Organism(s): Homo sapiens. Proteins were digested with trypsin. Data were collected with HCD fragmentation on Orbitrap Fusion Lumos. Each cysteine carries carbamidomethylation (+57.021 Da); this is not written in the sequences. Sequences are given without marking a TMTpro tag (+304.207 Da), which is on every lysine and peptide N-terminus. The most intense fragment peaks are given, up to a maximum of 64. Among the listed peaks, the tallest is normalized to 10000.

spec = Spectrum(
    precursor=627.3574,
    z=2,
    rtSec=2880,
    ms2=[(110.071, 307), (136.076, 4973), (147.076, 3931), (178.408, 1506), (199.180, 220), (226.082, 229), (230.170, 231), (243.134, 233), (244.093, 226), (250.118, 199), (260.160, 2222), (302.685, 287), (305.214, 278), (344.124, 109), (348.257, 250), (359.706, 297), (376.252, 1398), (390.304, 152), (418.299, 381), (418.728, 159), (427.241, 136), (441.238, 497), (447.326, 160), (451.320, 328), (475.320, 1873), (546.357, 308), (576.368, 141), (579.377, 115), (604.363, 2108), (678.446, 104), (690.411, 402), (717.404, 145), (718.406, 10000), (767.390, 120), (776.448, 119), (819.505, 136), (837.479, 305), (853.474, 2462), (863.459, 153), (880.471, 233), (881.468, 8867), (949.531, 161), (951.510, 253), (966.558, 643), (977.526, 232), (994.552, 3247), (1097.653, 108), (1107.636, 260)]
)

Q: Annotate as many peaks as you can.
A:
ion	m/z
y1	147.076
y2	260.160
b1	376.252
b2	475.320
b3	604.363
b4	718.406
b5	881.468
b6	994.552
b7	1107.636
y2-NH3	243.134
b5-H2O	863.459
b6-NH3	977.526
a1	348.257
a2	447.326
a3	576.368
a4	690.411
a5	853.474
a6	966.558
EN-H2O internal	226.082
EN internal	244.093
imm(Y)	136.076
tag ion	305.214

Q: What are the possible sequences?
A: AVENYLIQ [very strong, 99%]

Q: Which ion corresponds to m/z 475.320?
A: Identity of m/z 475.320: b2 - the first 2 residues (AV), charge 1+.